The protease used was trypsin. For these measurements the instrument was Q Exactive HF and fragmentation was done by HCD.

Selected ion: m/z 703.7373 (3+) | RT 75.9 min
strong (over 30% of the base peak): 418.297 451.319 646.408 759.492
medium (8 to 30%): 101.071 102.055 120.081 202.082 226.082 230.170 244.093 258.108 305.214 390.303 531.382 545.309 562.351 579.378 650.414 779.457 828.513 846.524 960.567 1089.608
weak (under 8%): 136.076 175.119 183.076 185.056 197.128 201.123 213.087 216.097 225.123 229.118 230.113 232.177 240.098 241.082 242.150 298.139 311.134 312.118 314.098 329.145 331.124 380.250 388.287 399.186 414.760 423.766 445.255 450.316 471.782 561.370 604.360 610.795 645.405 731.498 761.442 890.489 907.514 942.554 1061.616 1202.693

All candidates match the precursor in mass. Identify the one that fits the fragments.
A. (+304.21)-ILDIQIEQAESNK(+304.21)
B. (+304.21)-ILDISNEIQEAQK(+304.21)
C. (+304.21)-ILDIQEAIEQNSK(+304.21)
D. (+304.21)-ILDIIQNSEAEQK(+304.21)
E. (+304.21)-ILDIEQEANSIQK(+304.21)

(+304.21)-ILDISNEIQEAQK(+304.21), choice B. The b and y ions that match come to 5 for A, 13 for B, 5 for C, 7 for D and 6 for E.

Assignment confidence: 99%
Fragment annotation: 101.071 -> imm Q, 102.055 -> imm E, 201.123 -> int IS, 202.082 -> int SN, 216.097 -> int NE-CO, 226.082 -> int NE-H2O, 229.118 -> int LD, 230.113 -> int QE-CO, 240.098 -> int QE-H2O, 242.150 -> int IQ, 244.093 -> int NE, 258.108 -> int QE, 305.214 -> whole tag, 311.134 -> int QEA-H2O, 329.145 -> int QEA, 331.124 -> int SNE, 390.303 -> a1, 418.297 -> b1, 445.255 -> y5-H2O²⁺, 451.319 -> y1, 531.382 -> b2, 561.370 -> y2-H2O, 562.351 -> y2-NH3, 579.378 -> y2, 646.408 -> b3, 650.414 -> y3, 731.498 -> a4, 759.492 -> b4, 761.442 -> y4-H2O, 779.457 -> y4, 828.513 -> b5-H2O, 846.524 -> b5, 890.489 -> y5-NH3, 907.514 -> y5, 942.554 -> b6-H2O, 960.567 -> b6, 1061.616 -> a7, 1089.608 -> b7, 1202.693 -> b8